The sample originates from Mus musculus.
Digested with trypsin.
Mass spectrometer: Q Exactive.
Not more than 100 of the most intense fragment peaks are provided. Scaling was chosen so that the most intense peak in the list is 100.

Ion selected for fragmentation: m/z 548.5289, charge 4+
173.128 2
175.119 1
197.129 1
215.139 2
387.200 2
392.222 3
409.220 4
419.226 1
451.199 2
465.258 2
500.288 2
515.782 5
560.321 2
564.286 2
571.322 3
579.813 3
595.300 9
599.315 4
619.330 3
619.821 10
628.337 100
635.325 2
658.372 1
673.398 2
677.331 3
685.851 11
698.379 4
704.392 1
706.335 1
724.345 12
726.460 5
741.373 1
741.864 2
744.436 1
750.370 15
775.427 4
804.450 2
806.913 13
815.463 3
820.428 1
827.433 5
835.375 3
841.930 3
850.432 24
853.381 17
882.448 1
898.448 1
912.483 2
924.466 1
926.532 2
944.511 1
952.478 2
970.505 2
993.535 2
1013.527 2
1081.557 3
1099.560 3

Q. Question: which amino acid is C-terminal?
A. Arginine [R].

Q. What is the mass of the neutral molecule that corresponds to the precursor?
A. In daltons, 2190.086, from (m/z − 1.00728) × 4.

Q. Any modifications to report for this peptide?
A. None.

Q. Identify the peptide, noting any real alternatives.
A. LSSGFSLEDPQTHANRIYR
P(correct): 0.99

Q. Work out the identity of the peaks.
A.
173.128  a2
175.119  y1
419.226  y10 3+
465.258  y7 2+
515.782  y8 2+
579.813  y9 2+
619.330  y10-H2O 2+
619.821  y10-NH3 2+
628.337  y10 2+
635.325  y16 3+
677.331  y11-NH3 2+
685.851  y11 2+
704.392  y5-NH3
741.373  y12-H2O 2+
741.864  y12-NH3 2+
750.370  y12 2+
775.427  y6-NH3
806.913  y13 2+
850.432  y14 2+
912.483  y7-NH3
952.478  y16 2+
1013.527  y8-NH3

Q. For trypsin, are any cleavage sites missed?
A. The number of missed sites is 1: after R16.

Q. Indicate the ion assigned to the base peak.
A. m/z 628.337 corresponds to y10 2+, i.e. the last 10 residues (PQTHANRIYR), charge 2+.

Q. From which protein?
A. Heat shock protein HSP 90-alpha (Hsp90aa1, P07901), residues 673 to 691.

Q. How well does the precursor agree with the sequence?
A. The deviation from the calculated m/z of 548.5277 is +2.1 ppm.